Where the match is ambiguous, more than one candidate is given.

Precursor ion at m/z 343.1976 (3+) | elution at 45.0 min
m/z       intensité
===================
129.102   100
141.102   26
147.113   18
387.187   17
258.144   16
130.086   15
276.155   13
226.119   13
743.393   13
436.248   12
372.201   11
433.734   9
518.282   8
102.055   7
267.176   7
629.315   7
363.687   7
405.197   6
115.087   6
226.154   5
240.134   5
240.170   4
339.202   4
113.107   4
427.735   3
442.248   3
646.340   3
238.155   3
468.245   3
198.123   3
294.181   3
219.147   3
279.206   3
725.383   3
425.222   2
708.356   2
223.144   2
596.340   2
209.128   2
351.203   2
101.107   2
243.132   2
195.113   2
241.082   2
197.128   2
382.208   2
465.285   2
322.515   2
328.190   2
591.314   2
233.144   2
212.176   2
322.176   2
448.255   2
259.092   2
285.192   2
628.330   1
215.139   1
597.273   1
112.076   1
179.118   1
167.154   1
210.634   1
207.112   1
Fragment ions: {"147.113": "y1 +K", "276.155": "y2 +E", "405.197": "y3 +E", "518.282": "y4 +L", "646.340": "y5 +Q", "743.393": "y6 +P", "372.201": "y6(2+)", "436.248": "y7(2+) +K", "285.192": "b2 +[+57.0215]-VK", "130.086": "y1-NH3", "258.144": "y2-H2O", "387.187": "y3-H2O", "628.330": "y5-H2O", "629.315": "y5-NH3", "725.383": "y6-H2O", "363.687": "y6-NH3(2+)", "427.735": "y7-NH3(2+)", "129.102": "a1", "198.123": "int(PQ-CO)", "215.139": "int(LE-CO)", "226.119": "int(PQ)", "226.154": "int(KP)", "241.082": "int(EE-H2O)", "243.132": "int(LE)", "259.092": "int(EE)", "339.202": "int(PQL)", "468.245": "int(PQLE)", "101.107": "immonium K", "102.055": "immonium E"}
Best match: [+57.0215]-VKPQLEEK, probability 90%
Mods: carbamidomethylation on the N-terminus
Chemical formula: C45H78N12O15
Calculated mass: 1026.5710 Da
Precursor error: +0.0 ppm
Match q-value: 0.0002

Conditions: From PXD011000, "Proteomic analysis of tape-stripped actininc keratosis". The sample originates from Homo sapiens. Experimental condition: material: skin stratum corneum (tape strip); clinical group: normal skin. Digestion enzyme: trypsin. Run on Q Exactive, fragmented with HCD.